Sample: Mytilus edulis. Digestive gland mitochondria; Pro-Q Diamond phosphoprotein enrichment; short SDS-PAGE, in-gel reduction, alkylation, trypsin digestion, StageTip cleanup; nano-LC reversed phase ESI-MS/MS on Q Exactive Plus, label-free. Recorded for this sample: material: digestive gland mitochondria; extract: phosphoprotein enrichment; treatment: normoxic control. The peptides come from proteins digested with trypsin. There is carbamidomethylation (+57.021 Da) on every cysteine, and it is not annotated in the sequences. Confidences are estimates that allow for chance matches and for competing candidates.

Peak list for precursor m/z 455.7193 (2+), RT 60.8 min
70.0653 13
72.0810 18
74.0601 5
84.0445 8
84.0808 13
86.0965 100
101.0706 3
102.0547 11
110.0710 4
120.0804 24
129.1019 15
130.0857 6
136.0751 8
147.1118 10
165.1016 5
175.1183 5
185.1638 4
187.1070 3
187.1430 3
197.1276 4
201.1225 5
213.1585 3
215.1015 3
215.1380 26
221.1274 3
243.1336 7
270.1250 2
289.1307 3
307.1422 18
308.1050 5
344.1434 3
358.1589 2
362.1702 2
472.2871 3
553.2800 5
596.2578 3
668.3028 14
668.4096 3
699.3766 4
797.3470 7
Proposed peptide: LEDVFCK
Match confidence: almost certain
Intensity explained: 79%; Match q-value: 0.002; Protein: VAV (MEDL_67046, A0A8S3VDH0); Position in protein: 278-284; Order taken from the database: V4-F5
Assignments: 72.0810 is imm V; 84.0445 is imm E-H2O; 84.0808 is imm K-NH3; 86.0965 is imm L/I; 102.0547 is imm E; 120.0804 is imm F; 129.1019 is y1-H2O; 130.0857 is y1-NH3; 147.1118 is y1; 187.1070 is internal-DV-CO; 215.1015 is internal-DV; 215.1380 is a2; 243.1336 is b2; 289.1307 is y2-H2O; 307.1422 is y2; 308.1050 is internal-FC; 344.1434 is internal-EDV; 358.1589 is b3; 362.1702 is internal-DVF; 553.2800 is y4; 668.3028 is y5; 797.3470 is y6